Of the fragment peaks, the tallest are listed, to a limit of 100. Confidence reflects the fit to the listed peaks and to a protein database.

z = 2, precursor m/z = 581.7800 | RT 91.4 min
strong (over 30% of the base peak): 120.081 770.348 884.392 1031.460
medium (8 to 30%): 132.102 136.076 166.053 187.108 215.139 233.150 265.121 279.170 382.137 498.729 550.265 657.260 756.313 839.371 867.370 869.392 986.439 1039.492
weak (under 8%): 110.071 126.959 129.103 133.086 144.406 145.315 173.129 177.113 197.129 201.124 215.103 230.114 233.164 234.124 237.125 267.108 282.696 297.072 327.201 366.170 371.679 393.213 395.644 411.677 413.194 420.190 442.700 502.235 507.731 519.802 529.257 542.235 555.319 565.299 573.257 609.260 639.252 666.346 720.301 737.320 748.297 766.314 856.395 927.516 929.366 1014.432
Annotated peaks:
- imm H, 110.07
- imm F, 120.08
- y1+, 132.10
- HE internal, 267.11
- y2+, 279.17
- HED internal, 382.14
- y3+, 393.21
- b3+, 413.19
- b7++, 442.70
- b4+, 542.24
- b5-H2O+, 639.25
- b5+, 657.26
- b6+, 770.35
- a7+, 856.40
- b7-NH3+, 867.37
- b7+, 884.39
- b8-NH3+, 1014.43
- b8+, 1031.46
Hits:
* FQHEDLNFL	99%
Modifications: none | Molecular formula: C54H75N13O16 | Mass error: -0.0 ppm | Share of listed intensity explained: 53% | Bonds covered: 6 of 8 | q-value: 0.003 | From protein: Peroxisomal acyl-coenzyme A oxidase 1 (ACOX1, Q15067) | Species: Homo sapiens | Measured neutral mass: 1161.545 Da

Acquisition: Source species: Homo sapiens. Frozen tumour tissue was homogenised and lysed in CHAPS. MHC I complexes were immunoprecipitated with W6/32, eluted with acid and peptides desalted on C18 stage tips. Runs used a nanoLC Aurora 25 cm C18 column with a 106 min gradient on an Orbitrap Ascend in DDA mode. The sample: material: primary tumor tissue (colon); clinical group: colorectal adenocarcinoma; extract: HLA class I peptides (W6/32 immunoprecipitation). Protease treatment was omitted before the peptides were measured. The peptides were measured on Orbitrap Ascend.